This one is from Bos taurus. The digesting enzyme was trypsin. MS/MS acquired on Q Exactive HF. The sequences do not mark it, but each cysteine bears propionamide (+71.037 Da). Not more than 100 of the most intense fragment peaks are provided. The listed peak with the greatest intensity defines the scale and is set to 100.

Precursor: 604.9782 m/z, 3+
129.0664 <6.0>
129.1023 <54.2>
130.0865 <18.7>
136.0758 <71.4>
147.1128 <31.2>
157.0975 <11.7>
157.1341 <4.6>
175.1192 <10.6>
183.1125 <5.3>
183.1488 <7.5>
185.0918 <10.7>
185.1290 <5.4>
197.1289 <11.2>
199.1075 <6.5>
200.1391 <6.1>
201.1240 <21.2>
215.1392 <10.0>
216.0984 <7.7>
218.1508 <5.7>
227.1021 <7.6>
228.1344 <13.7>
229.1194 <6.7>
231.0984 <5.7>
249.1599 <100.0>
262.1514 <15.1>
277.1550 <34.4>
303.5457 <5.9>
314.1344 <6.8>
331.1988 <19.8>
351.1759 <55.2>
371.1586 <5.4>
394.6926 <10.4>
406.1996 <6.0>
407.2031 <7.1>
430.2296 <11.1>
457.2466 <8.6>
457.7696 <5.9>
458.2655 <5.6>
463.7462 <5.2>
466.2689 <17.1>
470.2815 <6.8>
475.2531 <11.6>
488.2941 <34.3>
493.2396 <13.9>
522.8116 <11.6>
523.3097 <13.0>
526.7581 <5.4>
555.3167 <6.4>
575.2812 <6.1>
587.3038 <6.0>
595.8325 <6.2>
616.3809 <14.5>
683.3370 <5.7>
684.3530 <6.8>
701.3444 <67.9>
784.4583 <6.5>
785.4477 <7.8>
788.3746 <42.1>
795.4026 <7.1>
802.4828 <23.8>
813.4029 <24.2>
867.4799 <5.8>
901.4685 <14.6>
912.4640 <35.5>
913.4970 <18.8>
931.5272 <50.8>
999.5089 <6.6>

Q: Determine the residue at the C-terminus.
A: Lysine, written K.

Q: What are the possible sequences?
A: SPEKIEEVLSPEGSPSK
Probability: 99%

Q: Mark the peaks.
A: y1 at 147.1128, y3 at 331.1988, y5 at 475.2531, y7 at 701.3444, y7++ at 351.1759, y8 at 788.3746, y8++ at 394.6926, y9 at 901.4685, b2 at 185.0918, b3 at 314.1344, b5 at 555.3167, b6 at 684.3530, b7 at 813.4029, b7++ at 407.2031, b8 at 912.4640, y1-H2O at 129.1023, y1-NH3 at 130.0865, y5-H2O at 457.2466, y5-H2O++ at 229.1194, y7-H2O at 683.3370, b7-H2O at 795.4026, a2 at 157.0975, internal-SPEG at 371.1586

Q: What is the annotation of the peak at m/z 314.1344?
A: m/z 314.1344 is b3: the first 3 residues (SPE), charge 1+.